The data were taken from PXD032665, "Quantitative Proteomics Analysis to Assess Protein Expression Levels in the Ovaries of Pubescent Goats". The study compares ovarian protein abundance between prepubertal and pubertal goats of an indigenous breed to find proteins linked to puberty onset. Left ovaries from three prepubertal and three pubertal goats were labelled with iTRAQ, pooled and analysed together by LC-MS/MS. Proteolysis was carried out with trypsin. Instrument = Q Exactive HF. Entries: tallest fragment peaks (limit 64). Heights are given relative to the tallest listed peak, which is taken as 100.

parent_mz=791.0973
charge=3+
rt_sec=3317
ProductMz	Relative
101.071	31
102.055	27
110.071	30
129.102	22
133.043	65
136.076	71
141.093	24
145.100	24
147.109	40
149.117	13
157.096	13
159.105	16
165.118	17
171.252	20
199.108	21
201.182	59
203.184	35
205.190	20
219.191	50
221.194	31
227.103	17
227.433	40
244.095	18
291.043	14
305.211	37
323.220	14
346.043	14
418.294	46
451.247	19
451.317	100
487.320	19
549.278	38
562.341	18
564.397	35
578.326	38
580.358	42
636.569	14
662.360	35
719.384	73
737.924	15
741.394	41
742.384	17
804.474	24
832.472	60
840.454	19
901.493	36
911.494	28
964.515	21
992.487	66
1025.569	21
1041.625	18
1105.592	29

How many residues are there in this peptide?
It has 15 residues.

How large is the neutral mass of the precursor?
Using (m/z − 1.00728) × 3, the mass is 2370.270 Da.

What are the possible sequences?
(+304.21)-EDLGLC(+57.02)LLQSDC(+57.02)VLK(+304.21)
ID confidence: confident, 99%
Runners-up: nothing close

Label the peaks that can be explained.
imm(Q)	101.071
imm(E)	102.055
imm(C(cam))	133.043
whole tag	305.211
y1	451.317
b2	549.278
y2	564.397
b3	662.360
b4	719.384
a5	804.474
b5	832.472
b6	992.487
y6	1025.569
b7	1105.592

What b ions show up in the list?
b2, b3, b4, b5, b6 and b7.